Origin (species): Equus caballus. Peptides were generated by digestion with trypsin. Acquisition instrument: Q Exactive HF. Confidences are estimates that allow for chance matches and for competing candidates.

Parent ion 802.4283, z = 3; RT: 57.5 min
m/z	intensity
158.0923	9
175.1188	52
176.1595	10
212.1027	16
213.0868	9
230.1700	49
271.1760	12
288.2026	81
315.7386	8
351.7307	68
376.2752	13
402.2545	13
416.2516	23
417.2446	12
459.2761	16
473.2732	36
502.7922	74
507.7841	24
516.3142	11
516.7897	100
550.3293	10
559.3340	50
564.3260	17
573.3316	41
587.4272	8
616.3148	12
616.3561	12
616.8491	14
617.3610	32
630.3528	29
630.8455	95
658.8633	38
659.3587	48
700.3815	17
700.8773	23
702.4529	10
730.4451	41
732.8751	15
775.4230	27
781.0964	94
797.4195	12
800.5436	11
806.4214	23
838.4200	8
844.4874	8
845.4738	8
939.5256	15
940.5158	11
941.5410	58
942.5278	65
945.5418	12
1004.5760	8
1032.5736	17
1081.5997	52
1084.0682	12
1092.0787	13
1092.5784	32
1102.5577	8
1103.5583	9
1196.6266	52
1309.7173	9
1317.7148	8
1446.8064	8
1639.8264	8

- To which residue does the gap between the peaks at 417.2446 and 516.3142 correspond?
  Taking the difference yields 99.0696, in agreement with valine (V), residue mass 99.0684.

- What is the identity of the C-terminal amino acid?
  Arginine, R.

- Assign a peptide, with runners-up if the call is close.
  #1 [TMT6plex]-K[TMT6plex]DENSINGM[Oxidation]PDITVEIR	0.99

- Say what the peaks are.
  158.0923 [y1-17]; 175.1188 [y1]; 213.0868 [int(PD)]; 230.1700 [intact tag]; 271.1760 [y2-17]; 288.2026 [y2]; 351.7307 [b2^2]; 416.2516 [b3^2]; 417.2446 [y3]; 473.2732 [b4^2]; 507.7841 [b5-18^2]; 516.3142 [y4]; 516.7897 [b5^2]; 564.3260 [b6-18^2]; 573.3316 [b6^2]; 587.4272 [b1]; 617.3610 [y5]; 630.3528 [b7^2]; 658.8633 [b8^2]; 659.3587 [b8^2+i]; 702.4529 [b2]; 730.4451 [y6]; 781.0964 [parent-64^3]; 838.4200 [b11^2]; 845.4738 [y7]; 942.5278 [y8]; 945.5418 [b4]; 1004.5760 [a5]; 1032.5736 [b5]; 1196.6266 [y11-64]; 1309.7173 [y12-64]; 1639.8264 [y15-64]

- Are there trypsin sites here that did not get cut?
  The number of missed sites is 1: after K1.

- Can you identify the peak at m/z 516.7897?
  The ion b5^2 gives the peak at m/z 516.7897; it corresponds to the first 5 residues (KDENS), charge 2+.

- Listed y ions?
  y1, y2, y3, y4, y5, y6, y7 and y8.

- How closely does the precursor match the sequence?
  Calculated m/z: 802.4297; error: -1.8 ppm.